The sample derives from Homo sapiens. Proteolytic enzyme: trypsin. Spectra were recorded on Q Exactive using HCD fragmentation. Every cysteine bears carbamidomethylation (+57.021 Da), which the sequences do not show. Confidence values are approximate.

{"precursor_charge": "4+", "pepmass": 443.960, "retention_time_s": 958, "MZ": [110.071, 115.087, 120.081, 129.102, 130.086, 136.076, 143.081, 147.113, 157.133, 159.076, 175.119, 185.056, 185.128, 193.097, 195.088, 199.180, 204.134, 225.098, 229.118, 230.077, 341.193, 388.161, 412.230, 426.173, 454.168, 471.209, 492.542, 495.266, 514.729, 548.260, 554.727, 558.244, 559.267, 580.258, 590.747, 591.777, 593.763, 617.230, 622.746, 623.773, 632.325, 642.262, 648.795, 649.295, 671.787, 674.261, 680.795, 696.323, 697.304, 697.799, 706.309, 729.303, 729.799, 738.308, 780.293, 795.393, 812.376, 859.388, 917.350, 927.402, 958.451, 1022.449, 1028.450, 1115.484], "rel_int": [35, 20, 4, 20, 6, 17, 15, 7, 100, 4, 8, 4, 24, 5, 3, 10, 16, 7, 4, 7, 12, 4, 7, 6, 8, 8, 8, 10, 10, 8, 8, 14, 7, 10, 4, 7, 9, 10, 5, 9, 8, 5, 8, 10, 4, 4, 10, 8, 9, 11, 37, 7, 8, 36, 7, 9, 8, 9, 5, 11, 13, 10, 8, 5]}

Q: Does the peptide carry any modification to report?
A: Yes, this peptide carries deamidation on N4 and oxidation on M11.

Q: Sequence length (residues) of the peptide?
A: A total of 15 residues.

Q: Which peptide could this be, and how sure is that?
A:
- ALLN[+0.9840]NSHYYHM[+15.9949]AHGK (prob. 0.90)
- ALLNN[+0.9840]SHYYHM[+15.9949]AHGK (prob. 0.10)

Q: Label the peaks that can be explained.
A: 147.113 = y1 | 204.134 = y2 | 341.193 = y3 | 412.230 = y4 | 559.267 = y5 | 696.323 = y6 | 859.388 = y7 | 1022.449 = y8 | 580.258 = y9^2 | 623.773 = y10^2 | 680.795 = y11^2 | 738.308 = y12^2 | 492.542 = y12^3 | 185.128 = b2 | 129.102 = y1-H2O | 130.086 = y1-NH3 | 495.266 = y5-CH4SO | 632.325 = y6-CH4SO | 795.393 = y7-CH4SO | 958.451 = y8-CH4SO | 548.260 = y9-CH4SO^2 | 591.777 = y10-CH4SO^2 | 648.795 = y11-CH4SO^2 | 671.787 = y11-H2O^2 | 706.309 = y12-CH4SO^2 | 729.303 = y12-H2O^2 | 729.799 = y12-NH3^2 | 157.133 = a2 | 195.088 = internal HG | 225.098 = internal SH | 229.118 = internal LN[+0.9840] | 230.077 = internal N[+0.9840]N | 388.161 = internal SHY | 454.168 = internal N[+0.9840]NSH | 110.071 = imm. H | 136.076 = imm. Y | 649.295 = y11-CH4SO^2 M+1

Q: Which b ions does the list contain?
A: b2.

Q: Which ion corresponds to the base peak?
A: The peak at m/z 157.133 belongs to a2, i.e. the first 2 residues (AL), charge 1+, minus CO.

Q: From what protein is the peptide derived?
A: Dihydrolipoyl dehydrogenase, mitochondrial (DLD, P09622), residues 90 to 104.